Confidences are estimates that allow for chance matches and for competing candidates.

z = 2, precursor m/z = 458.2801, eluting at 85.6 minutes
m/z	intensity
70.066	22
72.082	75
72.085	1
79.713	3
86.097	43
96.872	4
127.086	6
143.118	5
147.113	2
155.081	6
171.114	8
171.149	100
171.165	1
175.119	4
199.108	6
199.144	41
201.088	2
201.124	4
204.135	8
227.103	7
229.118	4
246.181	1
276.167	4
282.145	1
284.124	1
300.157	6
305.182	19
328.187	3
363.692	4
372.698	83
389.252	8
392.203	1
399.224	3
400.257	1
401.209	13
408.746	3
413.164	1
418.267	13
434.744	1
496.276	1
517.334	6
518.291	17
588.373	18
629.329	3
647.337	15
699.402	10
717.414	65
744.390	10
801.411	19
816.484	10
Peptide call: VVEAVLTGK, 99%
PTMs: none
Calculated monoisotopic mass: 914.5437 Da
Share of listed intensity explained: 63%
Bond coverage: 8 of 8
Measured neutral mass: 914.546 Da
Order not fixed by the main ion series: none
Fragment ions: a2 171.149; immonium V 72.082; y7 717.414; immonium L/I 86.097; b2 199.144; y3 305.182; y6 588.373; y4 418.267; y8 816.484; y7-H2O 699.402; y2 204.135; y5 517.334; internal VEA 300.157; internal VE 229.118; y4-NH3++ 201.124; y8++ 408.746; b4 399.224; b3 328.187; internal EA 201.088; y1 147.113; internal VEA-H2O 282.145; y4-H2O 400.257
Likely also present: LGPEEITR/2 at m/z 457.75, with b2 171.114; y1 175.119; y2 276.167; y3 389.252; y4 518.291; y5 647.337; y6 744.390; y7 801.411

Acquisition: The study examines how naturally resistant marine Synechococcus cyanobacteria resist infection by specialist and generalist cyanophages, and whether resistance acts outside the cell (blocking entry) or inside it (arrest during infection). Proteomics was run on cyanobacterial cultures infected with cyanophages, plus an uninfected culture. Experimental condition: organism: Synechococcus; treatment: cyanophage infection. The digesting enzyme was trypsin. For these measurements the instrument was Q Exactive and fragmentation was done by HCD.